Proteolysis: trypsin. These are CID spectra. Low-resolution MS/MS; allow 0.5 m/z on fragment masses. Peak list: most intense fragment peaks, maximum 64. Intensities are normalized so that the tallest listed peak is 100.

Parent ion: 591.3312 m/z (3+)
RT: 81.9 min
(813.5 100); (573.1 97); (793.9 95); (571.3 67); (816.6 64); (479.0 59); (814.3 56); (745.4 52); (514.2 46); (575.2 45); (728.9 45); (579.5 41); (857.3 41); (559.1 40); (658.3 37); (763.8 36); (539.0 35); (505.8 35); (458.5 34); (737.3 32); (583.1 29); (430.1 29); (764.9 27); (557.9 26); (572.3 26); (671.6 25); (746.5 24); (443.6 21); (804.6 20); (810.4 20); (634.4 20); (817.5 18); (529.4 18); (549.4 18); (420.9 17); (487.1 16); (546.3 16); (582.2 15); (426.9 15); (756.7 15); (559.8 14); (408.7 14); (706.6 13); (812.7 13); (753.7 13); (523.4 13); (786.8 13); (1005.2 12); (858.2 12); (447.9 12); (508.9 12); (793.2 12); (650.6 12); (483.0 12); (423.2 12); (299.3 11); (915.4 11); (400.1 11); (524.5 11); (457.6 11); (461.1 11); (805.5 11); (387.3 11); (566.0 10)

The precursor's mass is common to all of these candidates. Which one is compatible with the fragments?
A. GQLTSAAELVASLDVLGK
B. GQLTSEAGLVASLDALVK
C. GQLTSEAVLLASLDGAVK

Pick B, GQLTSEAGLVASLDALVK.

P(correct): 99%
Fragment matches:
430.1,y4
658.3,y6 +LD
745.4,y7 +S
408.7,y8++ +A
458.5,y9++ +V
737.3,y15++
793.9,y16++ +L
400.1,b4
487.1,b5 +S
857.3,b9
479.0,b10++ +V
514.2,b11++ +A
557.9,b12++ +S
763.8,b16++
813.5,b17++ +V
746.5,y7 isotope